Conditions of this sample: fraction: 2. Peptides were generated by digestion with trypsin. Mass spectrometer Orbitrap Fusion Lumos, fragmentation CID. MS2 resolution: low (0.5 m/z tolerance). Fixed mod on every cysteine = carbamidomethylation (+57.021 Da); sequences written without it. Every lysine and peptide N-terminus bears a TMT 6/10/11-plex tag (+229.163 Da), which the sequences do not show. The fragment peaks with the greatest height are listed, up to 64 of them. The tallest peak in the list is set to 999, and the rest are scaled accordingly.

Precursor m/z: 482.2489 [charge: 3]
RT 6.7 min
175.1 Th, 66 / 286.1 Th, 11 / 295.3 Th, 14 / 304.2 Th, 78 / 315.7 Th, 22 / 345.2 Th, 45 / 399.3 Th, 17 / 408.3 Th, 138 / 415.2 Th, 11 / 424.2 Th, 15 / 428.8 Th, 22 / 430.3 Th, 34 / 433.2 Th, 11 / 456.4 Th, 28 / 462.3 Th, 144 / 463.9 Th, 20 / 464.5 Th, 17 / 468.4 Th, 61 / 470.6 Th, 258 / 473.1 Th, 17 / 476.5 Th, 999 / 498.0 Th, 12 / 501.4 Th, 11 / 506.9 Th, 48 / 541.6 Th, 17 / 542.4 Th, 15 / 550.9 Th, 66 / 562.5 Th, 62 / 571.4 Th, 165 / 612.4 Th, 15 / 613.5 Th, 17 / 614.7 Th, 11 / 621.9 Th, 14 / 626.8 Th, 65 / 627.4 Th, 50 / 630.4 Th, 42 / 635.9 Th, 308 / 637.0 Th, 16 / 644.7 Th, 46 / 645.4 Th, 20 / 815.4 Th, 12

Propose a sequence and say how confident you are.
DREPEREER, 99%

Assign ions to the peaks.
175.1 -> y1, 304.2 -> y2, 345.2 -> b1, 408.3 -> y6++, 428.8 -> b5++, 476.5 -> parent-H2O+++, 506.9 -> b6++, 550.9 -> y8++, 562.5 -> b7-H2O++, 571.4 -> b7++, 626.8 -> b8-H2O++, 630.4 -> b3, 635.9 -> b8++

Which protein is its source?
Epsin-3 (EPN3, Q9H201), residues 279 to 287.